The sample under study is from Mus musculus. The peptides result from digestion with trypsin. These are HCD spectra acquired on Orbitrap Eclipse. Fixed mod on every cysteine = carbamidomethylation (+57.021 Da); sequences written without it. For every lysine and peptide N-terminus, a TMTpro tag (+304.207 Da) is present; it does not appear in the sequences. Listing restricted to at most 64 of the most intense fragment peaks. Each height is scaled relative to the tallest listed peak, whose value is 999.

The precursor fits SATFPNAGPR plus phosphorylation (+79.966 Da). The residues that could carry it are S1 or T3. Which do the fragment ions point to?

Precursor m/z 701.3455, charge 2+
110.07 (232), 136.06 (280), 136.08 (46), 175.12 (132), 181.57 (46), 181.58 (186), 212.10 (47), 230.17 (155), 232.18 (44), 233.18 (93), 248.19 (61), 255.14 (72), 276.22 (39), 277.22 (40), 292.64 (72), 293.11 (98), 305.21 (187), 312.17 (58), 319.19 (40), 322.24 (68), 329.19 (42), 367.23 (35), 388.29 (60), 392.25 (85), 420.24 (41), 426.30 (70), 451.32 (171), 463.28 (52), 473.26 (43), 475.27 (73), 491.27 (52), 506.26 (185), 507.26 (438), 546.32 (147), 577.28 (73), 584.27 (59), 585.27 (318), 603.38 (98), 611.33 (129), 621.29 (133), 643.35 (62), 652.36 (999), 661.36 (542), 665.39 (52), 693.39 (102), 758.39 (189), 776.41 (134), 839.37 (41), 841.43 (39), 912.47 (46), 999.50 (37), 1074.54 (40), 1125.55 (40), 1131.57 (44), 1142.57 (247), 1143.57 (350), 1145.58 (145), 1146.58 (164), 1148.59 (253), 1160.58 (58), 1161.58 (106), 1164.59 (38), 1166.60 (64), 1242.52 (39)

The peptide is SAT[Phospho]FPNAGPR, with the modification on T3. For b1 at 392.25 and b2 at 463.28, T3 gives a match and placement on S1 gives none.

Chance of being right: 99%
Labelled peaks: 175.12 -> y1, 255.14 -> y2-NH3, 305.21 -> whole tag, 312.17 -> y3-NH3, 329.19 -> y3, 392.25 -> b1, 463.28 -> b2, 546.32 -> b3-H3PO4, 611.33 -> y6, 652.36 -> prec-H3PO4^2+, 693.39 -> b4-H3PO4, 758.39 -> y7, 841.43 -> y8-H3PO4, 912.47 -> y9-H3PO4